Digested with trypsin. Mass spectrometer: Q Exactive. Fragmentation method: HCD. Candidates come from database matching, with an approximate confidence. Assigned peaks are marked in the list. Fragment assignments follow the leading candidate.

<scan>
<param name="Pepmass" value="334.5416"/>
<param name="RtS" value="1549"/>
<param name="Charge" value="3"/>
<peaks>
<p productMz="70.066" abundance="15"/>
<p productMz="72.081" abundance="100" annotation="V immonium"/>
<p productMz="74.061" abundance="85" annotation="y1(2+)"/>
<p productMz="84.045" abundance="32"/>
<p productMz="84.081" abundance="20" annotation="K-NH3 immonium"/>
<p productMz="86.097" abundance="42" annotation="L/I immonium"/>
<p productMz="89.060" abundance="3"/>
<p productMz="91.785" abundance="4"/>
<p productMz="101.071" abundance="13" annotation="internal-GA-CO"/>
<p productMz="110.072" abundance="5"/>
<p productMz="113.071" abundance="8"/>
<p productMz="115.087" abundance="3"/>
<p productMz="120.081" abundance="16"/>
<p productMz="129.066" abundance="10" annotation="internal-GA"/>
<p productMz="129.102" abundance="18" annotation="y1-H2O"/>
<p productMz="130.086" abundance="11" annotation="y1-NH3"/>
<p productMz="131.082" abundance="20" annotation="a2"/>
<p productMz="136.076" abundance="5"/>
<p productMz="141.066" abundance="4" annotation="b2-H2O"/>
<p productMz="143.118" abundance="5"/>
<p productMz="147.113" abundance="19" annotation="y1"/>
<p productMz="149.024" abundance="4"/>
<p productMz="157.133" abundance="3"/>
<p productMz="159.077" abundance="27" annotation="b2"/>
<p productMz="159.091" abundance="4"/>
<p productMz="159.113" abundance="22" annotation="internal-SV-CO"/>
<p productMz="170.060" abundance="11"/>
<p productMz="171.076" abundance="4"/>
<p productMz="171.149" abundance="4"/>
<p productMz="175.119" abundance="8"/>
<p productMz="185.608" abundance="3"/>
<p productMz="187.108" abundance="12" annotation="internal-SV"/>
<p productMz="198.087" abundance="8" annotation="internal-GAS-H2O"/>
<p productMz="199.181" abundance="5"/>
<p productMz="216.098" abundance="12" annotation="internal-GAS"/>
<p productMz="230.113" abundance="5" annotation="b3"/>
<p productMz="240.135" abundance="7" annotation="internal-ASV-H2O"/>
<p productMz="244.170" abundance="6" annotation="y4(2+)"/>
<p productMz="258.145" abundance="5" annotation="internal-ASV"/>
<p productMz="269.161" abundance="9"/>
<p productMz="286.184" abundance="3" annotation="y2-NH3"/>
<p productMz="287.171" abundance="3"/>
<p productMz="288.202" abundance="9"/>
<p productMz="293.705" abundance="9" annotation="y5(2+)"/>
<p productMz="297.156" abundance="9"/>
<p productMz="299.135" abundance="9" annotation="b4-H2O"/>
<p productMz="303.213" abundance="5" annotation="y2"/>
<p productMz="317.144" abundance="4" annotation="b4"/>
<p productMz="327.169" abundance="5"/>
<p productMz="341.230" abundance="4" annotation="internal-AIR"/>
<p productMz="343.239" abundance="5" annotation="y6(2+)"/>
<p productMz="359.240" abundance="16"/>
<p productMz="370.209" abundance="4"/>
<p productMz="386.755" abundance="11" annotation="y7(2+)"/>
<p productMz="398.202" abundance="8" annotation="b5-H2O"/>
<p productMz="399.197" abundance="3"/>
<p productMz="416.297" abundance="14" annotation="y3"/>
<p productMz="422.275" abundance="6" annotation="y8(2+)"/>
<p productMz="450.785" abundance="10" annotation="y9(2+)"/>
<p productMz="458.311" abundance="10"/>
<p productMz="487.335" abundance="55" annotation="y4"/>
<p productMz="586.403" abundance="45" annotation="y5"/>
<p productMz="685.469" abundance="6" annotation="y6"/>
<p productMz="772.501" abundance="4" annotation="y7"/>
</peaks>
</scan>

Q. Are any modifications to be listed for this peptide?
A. Negative.

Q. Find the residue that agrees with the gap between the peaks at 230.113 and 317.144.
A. The residue mass of serine (S) is 87.032, which matches the gap of 87.031.

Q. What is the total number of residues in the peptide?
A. Length: 10 residues.

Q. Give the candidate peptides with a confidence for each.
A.
  TGASVVAIRK (99%)

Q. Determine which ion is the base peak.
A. m/z 72.081 is due to V immonium, that is, the immonium ion of valine.

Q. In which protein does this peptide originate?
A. Heterochromatin protein 1-binding protein 3 (Hp1bp3, Q3TEA8), residues 178 to 187.

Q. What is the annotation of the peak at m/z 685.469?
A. Peak at m/z 685.469, assigned y6: the last 6 residues (VVAIRK), charge 1+.